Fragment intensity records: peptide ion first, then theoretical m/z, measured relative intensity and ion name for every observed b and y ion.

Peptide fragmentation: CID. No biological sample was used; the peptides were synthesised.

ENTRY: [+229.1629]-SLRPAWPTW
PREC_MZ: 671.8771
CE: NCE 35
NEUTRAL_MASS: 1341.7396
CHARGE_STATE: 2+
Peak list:
picco 205.097: 60 "y1"
picco 306.145: 210 "y2"
picco 317.202: 90 "b1"
picco 342.224: 20 "b4++"
picco 377.742: 100 "b5++"
picco 403.198: 490 "y3"
picco 430.286: 80 "b2"
picco 457.238: 519 "y7++"
picco 470.782: 390 "b6++"
picco 513.780: 20 "y8++"
picco 519.308: 529 "b7++"
picco 569.832: 809 "b8++"
picco 586.387: 340 "b3"
picco 589.277: 220 "y4"
picco 660.314: 60 "y5"
picco 683.440: 60 "b4"
picco 754.477: 230 "b5"
picco 757.367: 150 "y6"
picco 913.468: 220 "y7"
picco 940.557: 999 "b6"
picco 1026.552: 130 "y8"
picco 1138.657: 90 "b8"

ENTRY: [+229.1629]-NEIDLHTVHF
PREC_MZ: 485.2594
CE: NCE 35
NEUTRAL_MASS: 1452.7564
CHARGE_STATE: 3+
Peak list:
picco 166.086: 130 "y1"
picco 252.134: 20 "y4++"
picco 303.145: 110 "y2"
picco 320.664: 230 "y5++"
picco 344.213: 50 "b1"
picco 377.206: 899 "y6++"
picco 402.214: 100 "y3"
picco 434.719: 80 "y7++"
picco 473.256: 290 "b2"
picco 476.258: 470 "b6++"
picco 503.261: 250 "y4"
picco 526.782: 80 "b7++"
picco 555.783: 20 "y9++"
picco 576.317: 170 "b8++"
picco 586.340: 50 "b3"
picco 640.320: 140 "y5"
picco 644.846: 839 "b9++"
picco 701.367: 999 "b4"
picco 753.404: 30 "y6"
picco 814.451: 160 "b5"
picco 868.431: 40 "y7"
picco 1151.626: 20 "b8"

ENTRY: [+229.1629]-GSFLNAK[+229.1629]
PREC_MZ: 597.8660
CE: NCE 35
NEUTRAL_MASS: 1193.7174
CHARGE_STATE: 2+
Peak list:
picco 287.192: 220 "b1"
picco 337.724: 30 "y4++"
picco 374.224: 350 "b2"
picco 376.276: 839 "y1"
picco 411.258: 20 "y5++"
picco 447.313: 749 "y2"
picco 454.774: 20 "y6++"
picco 521.292: 729 "b3"
picco 561.356: 999 "y3"
picco 634.376: 669 "b4"
picco 674.440: 639 "y4"
picco 748.419: 729 "b5"
picco 819.456: 480 "b6"
picco 821.508: 519 "y5"
picco 908.540: 400 "y6"

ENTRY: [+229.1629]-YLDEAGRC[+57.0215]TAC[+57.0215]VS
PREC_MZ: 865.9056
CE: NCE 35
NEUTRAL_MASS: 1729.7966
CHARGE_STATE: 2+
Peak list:
picco 365.149: 85 "y3"
picco 393.234: 186 "b1"
picco 506.318: 135 "b2"
picco 517.777: 85 "b7++"
picco 597.792: 17 "b8++"
picco 621.345: 999 "b3"
picco 648.316: 85 "b9++"
picco 683.835: 152 "b10++"
picco 697.264: 34 "y6"
picco 750.387: 593 "b4"
picco 821.424: 254 "b5"
picco 853.365: 17 "y7"
picco 878.446: 51 "b6"
picco 910.387: 51 "y8"
picco 981.424: 152 "y9"
picco 1034.547: 34 "b7"
picco 1110.467: 356 "y10"
picco 1225.494: 68 "y11"
picco 1338.578: 51 "y12"

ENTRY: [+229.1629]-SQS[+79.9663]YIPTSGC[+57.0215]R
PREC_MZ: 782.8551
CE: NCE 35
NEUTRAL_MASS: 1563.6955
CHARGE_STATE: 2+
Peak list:
picco 317.202: 30 "b1"
picco 392.171: 40 "y3"
picco 445.261: 70 "b2"
picco 479.203: 30 "y4"
picco 580.251: 20 "y5"
picco 612.259: 20 "b3"
picco 677.304: 999 "y6"
picco 790.388: 290 "y7"
picco 888.407: 509 "b5"
picco 953.451: 230 "y8"
picco 1120.449: 30 "y9"
picco 1390.591: 30 "b10"

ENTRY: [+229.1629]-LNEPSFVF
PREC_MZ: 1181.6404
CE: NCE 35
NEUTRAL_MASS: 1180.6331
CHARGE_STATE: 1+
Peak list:
picco 343.254: 20 "b1"
picco 457.297: 140 "b2"
picco 586.340: 579 "b3"
picco 596.308: 40 "y5"
picco 683.393: 50 "b4"
picco 770.425: 150 "b5"
picco 917.493: 719 "b6"
picco 1016.561: 999 "b7"

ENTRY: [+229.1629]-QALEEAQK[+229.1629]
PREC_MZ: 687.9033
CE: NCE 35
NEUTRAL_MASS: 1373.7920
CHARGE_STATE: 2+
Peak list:
picco 352.711: 50 "y4++"
picco 358.229: 509 "b1"
picco 376.276: 799 "y1"
picco 417.232: 20 "y5++"
picco 429.266: 460 "b2"
picco 473.774: 40 "y6++"
picco 504.334: 320 "y2"
picco 509.293: 20 "y7++"
picco 542.350: 440 "b3"
picco 575.371: 849 "y3"
picco 671.393: 939 "b4"
picco 704.414: 370 "y4"
picco 800.435: 759 "b5"
picco 833.457: 450 "y5"
picco 871.472: 270 "b6"
picco 946.541: 440 "y6"
picco 999.531: 410 "b7"
picco 1017.578: 999 "y7"

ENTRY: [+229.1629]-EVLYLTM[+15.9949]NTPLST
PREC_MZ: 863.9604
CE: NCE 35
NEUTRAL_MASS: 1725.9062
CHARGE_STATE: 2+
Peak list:
picco 359.213: 30 "b1"
picco 417.234: 360 "y4"
picco 458.281: 70 "b2"
picco 518.282: 40 "y5"
picco 571.365: 270 "b3"
picco 632.325: 50 "y6"
picco 734.429: 250 "b4"
picco 779.360: 90 "y7"
picco 847.513: 400 "b5"
picco 880.408: 180 "y8"
picco 948.560: 170 "b6"
picco 993.492: 160 "y9"
picco 1095.596: 140 "b7"
picco 1156.555: 180 "y10"
picco 1209.639: 110 "b8"
picco 1269.640: 30 "y11"
picco 1310.686: 999 "b9"
picco 1520.823: 40 "b11"

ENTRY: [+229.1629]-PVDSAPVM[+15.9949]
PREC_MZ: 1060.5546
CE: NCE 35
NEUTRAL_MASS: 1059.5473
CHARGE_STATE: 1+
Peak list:
picco 362.174: 20 "y3"
picco 426.291: 80 "b2"
picco 541.318: 669 "b3"
picco 628.350: 290 "b4"
picco 699.387: 999 "b5"
picco 796.440: 60 "b6"
picco 895.509: 639 "b7"

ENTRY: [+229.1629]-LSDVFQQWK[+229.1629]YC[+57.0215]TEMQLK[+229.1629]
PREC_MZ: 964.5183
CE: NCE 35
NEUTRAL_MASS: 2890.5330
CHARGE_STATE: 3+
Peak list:
picco 343.254: 70 "b1"
picco 376.276: 230 "y1"
picco 430.286: 60 "b2"
picco 489.360: 150 "y2"
picco 545.313: 639 "b3"
picco 569.794: 10 "y7++"
picco 617.418: 150 "y3"
picco 644.382: 160 "b4"
picco 748.459: 250 "y4"
picco 791.450: 110 "b5"
picco 795.956: 599 "b9++"
picco 829.954: 270 "y9++"
picco 877.501: 430 "y5"
picco 919.509: 220 "b6"
picco 922.994: 280 "y10++"
picco 978.549: 180 "y6"
picco 987.023: 100 "y11++"
picco 1008.027: 70 "b12++"
picco 1047.567: 200 "b7"
picco 1051.052: 180 "y12++"
picco 1072.548: 440 "b13++"
picco 1124.587: 380 "y13++"
picco 1138.068: 140 "b14++"
picco 1138.580: 390 "y7"
picco 1174.121: 999 "y14++"
picco 1202.098: 420 "b15++"
picco 1231.634: 140 "y15++"
picco 1233.646: 90 "b8"
picco 1258.640: 270 "b16++"
picco 1275.150: 230 "y16++"
picco 1301.643: 290 "y8"
picco 1590.904: 20 "b9"
picco 1658.901: 30 "y9"
picco 1753.968: 20 "b10"
picco 1844.980: 30 "y10"

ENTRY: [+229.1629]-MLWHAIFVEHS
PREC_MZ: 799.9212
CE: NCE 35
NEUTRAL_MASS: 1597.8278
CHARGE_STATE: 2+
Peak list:
picco 243.109: 40 "y2"
picco 361.211: 40 "b1"
picco 366.190: 10 "y6++"
picco 372.151: 60 "y3"
picco 434.739: 130 "b5++"
picco 471.220: 70 "y4"
picco 474.295: 80 "b2"
picco 491.281: 200 "b6++"
picco 563.277: 20 "y9++"
picco 564.815: 260 "b7++"
picco 614.349: 150 "b8++"
picco 618.288: 250 "y5"
picco 619.819: 140 "y10++"
picco 660.374: 220 "b3"
picco 678.870: 519 "b9++"
picco 731.372: 90 "y6"
picco 747.400: 999 "b10++"
picco 868.470: 160 "b5"
picco 939.468: 40 "y8"
picco 981.554: 250 "b6"
picco 1125.548: 30 "y9"
picco 1128.623: 150 "b7"
picco 1227.691: 210 "b8"
picco 1238.632: 20 "y10"
picco 1356.734: 270 "b9"

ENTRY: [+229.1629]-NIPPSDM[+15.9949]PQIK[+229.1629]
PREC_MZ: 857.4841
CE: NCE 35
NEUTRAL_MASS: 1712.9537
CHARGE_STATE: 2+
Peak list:
picco 344.213: 470 "b1"
picco 376.276: 176 "y1"
picco 457.297: 999 "b2"
picco 489.360: 59 "y2"
picco 629.339: 294 "y9++"
picco 714.471: 176 "y4"
picco 1000.497: 59 "b7"
picco 1160.618: 59 "y8"
picco 1257.671: 705 "y9"
picco 1338.693: 59 "b10"

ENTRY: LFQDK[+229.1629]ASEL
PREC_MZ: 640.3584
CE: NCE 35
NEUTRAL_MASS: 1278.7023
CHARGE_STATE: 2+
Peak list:
picco 261.145: 70 "y2"
picco 348.177: 60 "y3"
picco 389.218: 70 "b3"
picco 419.214: 90 "y4"
picco 431.255: 40 "b5++"
picco 446.253: 20 "y6++"
picco 466.774: 100 "b6++"
picco 504.245: 80 "b4"
picco 510.290: 390 "b7++"
picco 574.811: 999 "b8++"
picco 583.816: 240 "y8++"
picco 776.472: 110 "y5"
picco 861.503: 240 "b5"
picco 891.498: 190 "y6"
picco 932.540: 310 "b6"
picco 1019.572: 280 "b7"